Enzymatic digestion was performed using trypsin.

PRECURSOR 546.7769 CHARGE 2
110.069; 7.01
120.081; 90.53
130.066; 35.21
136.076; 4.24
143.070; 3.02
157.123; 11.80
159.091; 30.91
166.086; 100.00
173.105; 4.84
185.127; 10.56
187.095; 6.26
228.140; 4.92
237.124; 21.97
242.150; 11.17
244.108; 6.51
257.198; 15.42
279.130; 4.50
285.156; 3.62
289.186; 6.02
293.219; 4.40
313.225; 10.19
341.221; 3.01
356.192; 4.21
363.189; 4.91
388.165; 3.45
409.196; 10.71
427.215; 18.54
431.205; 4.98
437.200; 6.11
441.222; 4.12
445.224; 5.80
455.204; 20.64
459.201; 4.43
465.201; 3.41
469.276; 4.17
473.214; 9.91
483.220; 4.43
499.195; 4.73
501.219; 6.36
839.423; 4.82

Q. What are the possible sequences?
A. LAGVQGSGWAF
Confidence: 99%

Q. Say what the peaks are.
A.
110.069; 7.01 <n/a>
120.081; 90.53 <Imm-F>
130.066; 35.21 <n/a>
136.076; 4.24 <n/a>
143.070; 3.02 <n/a>
157.123; 11.80 <n/a>
159.091; 30.91 <Imm-W>
166.086; 100.00 <y1>
173.105; 4.84 <n/a>
185.127; 10.56 <b2>
187.095; 6.26 <n/a>
228.140; 4.92 <n/a>
237.124; 21.97 <y2>
242.150; 11.17 <b3>
244.108; 6.51 <internal-GW>
257.198; 15.42 <n/a>
279.130; 4.50 <n/a>
285.156; 3.62 <internal-GVQ>
289.186; 6.02 <n/a>
293.219; 4.40 <n/a>
313.225; 10.19 <a4>
341.221; 3.01 <b4>
356.192; 4.21 <internal-AGVQ>
363.189; 4.91 <n/a>
388.165; 3.45 <n/a>
409.196; 10.71 <n/a>
427.215; 18.54 <n/a>
431.205; 4.98 <n/a>
437.200; 6.11 <n/a>
441.222; 4.12 <n/a>
445.224; 5.80 <n/a>
455.204; 20.64 <n/a>
459.201; 4.43 <n/a>
465.201; 3.41 <n/a>
469.276; 4.17 <b5>
473.214; 9.91 <n/a>
483.220; 4.43 <n/a>
499.195; 4.73 <n/a>
501.219; 6.36 <n/a>
839.423; 4.82 <n/a>